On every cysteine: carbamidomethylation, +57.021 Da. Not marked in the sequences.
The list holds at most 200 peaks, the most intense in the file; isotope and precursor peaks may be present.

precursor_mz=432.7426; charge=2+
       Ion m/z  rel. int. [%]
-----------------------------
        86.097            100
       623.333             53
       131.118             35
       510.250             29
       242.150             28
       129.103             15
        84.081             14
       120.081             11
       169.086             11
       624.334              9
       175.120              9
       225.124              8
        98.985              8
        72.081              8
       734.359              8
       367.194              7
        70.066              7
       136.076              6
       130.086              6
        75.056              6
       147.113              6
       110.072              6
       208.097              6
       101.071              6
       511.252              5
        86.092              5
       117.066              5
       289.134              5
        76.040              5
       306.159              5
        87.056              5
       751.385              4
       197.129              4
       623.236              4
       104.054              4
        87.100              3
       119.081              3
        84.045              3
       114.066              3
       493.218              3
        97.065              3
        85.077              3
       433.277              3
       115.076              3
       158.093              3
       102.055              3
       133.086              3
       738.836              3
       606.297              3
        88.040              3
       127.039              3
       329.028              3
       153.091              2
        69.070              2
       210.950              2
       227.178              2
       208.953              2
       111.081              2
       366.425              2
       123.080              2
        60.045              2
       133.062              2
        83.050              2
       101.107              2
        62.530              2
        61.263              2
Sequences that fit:
1. LQIGFMR: good, 95%
Mods: none
Molecular formula: C39H65N11O9S
Calculated mass: 863.4687 Da
Precursor error: +2.2 ppm
Measured neutral mass: 863.471 Da
Annotated peaks:
Q-17 immonium 84.045
L/I immonium 86.097
L/I immonium iso1 87.100
Q immonium 101.071
M immonium 104.054
F immonium 120.081
y1-17 158.093
y1 175.120
b2-17 225.124
b2 242.150
y2-17 289.134
y2 306.159
y4-17 493.218
y4 510.250
y4 iso1 511.252
y5 623.333
y5 iso1 624.334
y6-17 734.359
y6 751.385

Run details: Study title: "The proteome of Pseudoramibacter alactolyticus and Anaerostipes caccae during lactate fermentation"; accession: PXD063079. The study covers Anaerostipes caccae and Pseudoramibacter alactolyticus. Sample details: material: cells; time: mid-exponential phase. The digest was prepared with trypsin. Fragment spectra were generated by HCD and measured on Q Exactive.